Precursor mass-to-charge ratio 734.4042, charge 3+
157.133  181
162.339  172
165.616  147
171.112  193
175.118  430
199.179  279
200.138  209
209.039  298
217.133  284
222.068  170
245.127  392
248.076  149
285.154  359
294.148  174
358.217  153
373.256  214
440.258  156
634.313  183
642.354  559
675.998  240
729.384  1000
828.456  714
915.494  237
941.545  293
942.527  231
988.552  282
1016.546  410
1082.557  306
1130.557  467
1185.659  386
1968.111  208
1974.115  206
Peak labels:
- y1+ +R, 175.12
- y3+ +VV, 373.26
- y6+ +PGD, 642.35
- y7+ +S, 729.38
- y8+ +V, 828.46
- y9+ +L, 941.55
- y11+ +PF, 1185.66
- b8+, 915.49
- b9+ +T, 1016.55
- a2+, 157.13
- a9+, 988.55
- int. PF-CO, 217.13
- int. PF, 245.13
- int. RPVS, 440.26
Best match: ALYRPVSQTPFLVSPGDVVR
Confidence: 0.90
PTMs: none | Mass error: -4.4 ppm | Matched intensity: 57% | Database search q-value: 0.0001 | Protein match: Putative hydrolase subunit (ybgJ, A0A0K2GCN7) | Position in protein: 203-222 | Species: Nitrospira moscoviensis | Measured neutral mass: 2200.191 Da | Stretches of unproven order: A1-Q8, P10-F11, P15-D17

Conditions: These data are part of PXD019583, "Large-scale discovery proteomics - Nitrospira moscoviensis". The sample under study is from Nitrospira moscoviensis. The sample: run type: fraction series; strain: M-1; genome: NZ_CP011801.1; material: cells; medium: NOB mineral salts medium with nitrite; setting: membrane bioreactor, steady state; extract: soluble protein fraction, high pH reversed-phase fractionated; fraction: high pH fraction 7. The protein sample was treated with trypsin for digestion. Data were collected on Q Exactive.